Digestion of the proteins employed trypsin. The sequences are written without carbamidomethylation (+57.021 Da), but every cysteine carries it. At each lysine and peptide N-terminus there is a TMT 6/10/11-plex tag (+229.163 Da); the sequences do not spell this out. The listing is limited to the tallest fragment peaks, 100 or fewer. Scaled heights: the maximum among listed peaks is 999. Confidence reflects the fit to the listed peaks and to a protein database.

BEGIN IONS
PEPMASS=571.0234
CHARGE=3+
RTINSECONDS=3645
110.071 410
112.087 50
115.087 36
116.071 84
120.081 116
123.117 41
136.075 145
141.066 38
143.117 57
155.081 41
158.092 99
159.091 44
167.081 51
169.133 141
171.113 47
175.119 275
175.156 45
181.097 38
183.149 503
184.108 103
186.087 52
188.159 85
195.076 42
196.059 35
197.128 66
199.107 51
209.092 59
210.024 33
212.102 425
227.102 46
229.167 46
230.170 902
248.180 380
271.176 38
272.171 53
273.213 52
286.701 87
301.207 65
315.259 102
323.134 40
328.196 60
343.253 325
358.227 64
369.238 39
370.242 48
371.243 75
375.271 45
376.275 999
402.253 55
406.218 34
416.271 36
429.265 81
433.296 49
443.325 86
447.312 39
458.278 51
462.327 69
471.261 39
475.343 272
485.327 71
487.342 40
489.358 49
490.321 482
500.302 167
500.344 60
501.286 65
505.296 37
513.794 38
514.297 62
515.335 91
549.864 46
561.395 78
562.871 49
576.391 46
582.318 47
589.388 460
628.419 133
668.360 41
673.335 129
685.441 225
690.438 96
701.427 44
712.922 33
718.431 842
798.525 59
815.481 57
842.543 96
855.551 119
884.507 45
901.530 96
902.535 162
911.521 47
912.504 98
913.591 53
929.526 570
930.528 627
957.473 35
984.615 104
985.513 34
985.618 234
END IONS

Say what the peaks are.
Imm-F = 120.081; whole tag = 230.170; y3++ = 286.701; a1+ = 315.259; b1+ = 343.253; y1+ = 376.275; a2+ = 462.327; y2+ = 475.343; b2+ = 490.321; a3+ = 561.395; b3+ = 589.388; a4+ = 690.438; b4+ = 718.431; b5+ = 815.481; a6+ = 901.530; b6-H2O+ = 911.521; b6-NH3+ = 912.504; b6+ = 929.526; b6+ isotope = 930.528

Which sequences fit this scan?
LFVEPNPIPVK
Confidence: confident
Probably mixed in: ATLLGLGLR, 2+, precursor 571.88. Ions: y1+ = 175.119; b2+ = 402.253; b3+ = 515.335; b4+ = 628.419; b5+ = 685.441; b6+ = 798.525; y8+ = 842.543; b7+ = 855.551